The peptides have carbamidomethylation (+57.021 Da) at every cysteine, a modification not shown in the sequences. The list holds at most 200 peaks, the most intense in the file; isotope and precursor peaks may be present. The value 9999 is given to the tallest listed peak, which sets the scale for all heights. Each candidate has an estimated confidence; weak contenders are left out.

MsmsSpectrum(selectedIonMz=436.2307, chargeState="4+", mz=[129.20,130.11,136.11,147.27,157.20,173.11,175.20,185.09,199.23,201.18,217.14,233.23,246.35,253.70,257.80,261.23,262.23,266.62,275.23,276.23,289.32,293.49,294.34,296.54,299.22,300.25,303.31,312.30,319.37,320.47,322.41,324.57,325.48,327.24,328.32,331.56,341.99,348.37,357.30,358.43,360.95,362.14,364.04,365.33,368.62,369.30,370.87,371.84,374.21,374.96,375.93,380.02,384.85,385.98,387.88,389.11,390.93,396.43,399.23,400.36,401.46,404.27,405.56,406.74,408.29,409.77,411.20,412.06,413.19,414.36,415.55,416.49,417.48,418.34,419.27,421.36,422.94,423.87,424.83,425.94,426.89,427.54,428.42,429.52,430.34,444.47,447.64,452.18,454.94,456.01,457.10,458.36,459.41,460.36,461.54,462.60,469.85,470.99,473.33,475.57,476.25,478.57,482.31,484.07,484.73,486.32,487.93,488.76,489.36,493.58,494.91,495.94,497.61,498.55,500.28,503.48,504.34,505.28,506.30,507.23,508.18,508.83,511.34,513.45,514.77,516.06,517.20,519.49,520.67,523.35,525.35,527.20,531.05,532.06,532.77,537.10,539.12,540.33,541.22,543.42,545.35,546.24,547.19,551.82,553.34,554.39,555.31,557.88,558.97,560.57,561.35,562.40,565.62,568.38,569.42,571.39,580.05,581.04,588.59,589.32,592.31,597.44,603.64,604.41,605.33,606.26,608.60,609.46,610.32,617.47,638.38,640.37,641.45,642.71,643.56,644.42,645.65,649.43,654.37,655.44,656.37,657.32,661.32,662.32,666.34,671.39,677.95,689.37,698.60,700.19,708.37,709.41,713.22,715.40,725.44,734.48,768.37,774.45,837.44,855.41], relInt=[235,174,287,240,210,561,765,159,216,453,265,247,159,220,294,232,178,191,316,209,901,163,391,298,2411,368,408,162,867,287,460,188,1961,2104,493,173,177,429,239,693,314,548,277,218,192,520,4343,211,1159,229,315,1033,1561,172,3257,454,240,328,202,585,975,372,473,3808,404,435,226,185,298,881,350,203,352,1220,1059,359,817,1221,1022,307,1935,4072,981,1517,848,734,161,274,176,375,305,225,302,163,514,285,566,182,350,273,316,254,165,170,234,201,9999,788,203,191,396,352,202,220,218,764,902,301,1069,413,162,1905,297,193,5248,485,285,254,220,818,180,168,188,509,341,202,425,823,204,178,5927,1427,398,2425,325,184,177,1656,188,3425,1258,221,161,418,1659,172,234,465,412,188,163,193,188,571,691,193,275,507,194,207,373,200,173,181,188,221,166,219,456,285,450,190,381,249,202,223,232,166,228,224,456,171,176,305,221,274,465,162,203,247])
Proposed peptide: AEKEFYSIIEQEKK
Match confidence: near certain, 99%
Observed mass: 1740.894 Da
Order not shown by the fragments: K3-F5, I9-Q11
Fragment matches: 136.11 = Imm-Y | 201.18 = b2 | 275.23 = y2 | 380.02 = y9^3 | 384.85 = b6^2 | 387.88 = y6^2 | 404.27 = y3 | 487.93 = y8^2 | 514.77 = y12^3 | 557.88 = y13^3 | 569.42 = y9^2 | 605.33 = b5 | 606.26 = b5+i | 768.37 = b6 | 855.41 = b7

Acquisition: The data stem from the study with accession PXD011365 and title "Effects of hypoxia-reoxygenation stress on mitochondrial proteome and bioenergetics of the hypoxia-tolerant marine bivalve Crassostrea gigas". The sample comes from Magallana gigas. The proteins underwent trypsin digestion. Fragment m/z values are accurate only to about 0.5.